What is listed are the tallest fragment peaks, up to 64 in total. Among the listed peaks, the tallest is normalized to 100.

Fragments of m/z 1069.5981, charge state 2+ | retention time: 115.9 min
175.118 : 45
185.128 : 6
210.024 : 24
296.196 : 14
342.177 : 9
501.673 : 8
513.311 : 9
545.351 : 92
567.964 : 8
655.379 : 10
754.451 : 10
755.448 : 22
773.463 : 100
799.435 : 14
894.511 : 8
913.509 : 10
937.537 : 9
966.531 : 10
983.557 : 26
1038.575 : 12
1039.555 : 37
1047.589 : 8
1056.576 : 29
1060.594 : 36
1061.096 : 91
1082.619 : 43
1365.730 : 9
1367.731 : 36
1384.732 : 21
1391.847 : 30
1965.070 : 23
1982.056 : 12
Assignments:
y1+: 175.12
b3-H2O+: 296.20
int. VQN: 342.18
y4+: 545.35
b6+: 655.38
b7+: 754.45
y6-H2O+: 755.45
y6+: 773.46
y15++: 799.44
b9-H2O+: 894.51
b10-NH3+: 966.53
b10+: 983.56
y9-H2O+: 1038.58
y9-NH3+: 1039.56
y9+: 1056.58
p-H2O++: 1060.59
p-NH3++: 1061.10
b11+: 1082.62
b14+: 1365.73
y13-NH3+: 1367.73
y13+: 1384.73
Suggested sequence: ISLVQNVSAAVPADLDTLRR
Assignment confidence: probable
Elemental formula: C92H160N28O30
Calculated monoisotopic mass: 2137.1855 Da
Mass error: -1.8 ppm
Explained intensity: 82%
Bond coverage: 8 of 19
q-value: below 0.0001
Protein: Malonyl CoA-acyl carrier protein transacylase (fabD, G3XCZ6)
Protein positions: 227-246

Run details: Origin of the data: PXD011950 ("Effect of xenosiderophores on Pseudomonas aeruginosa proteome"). organism=Pseudomonas aeruginosa PAO1. Sample details: strain: PAO1; material: cell lysate; medium: iron-starvation medium. The enzyme used for digestion was trypsin. Run on Q Exactive.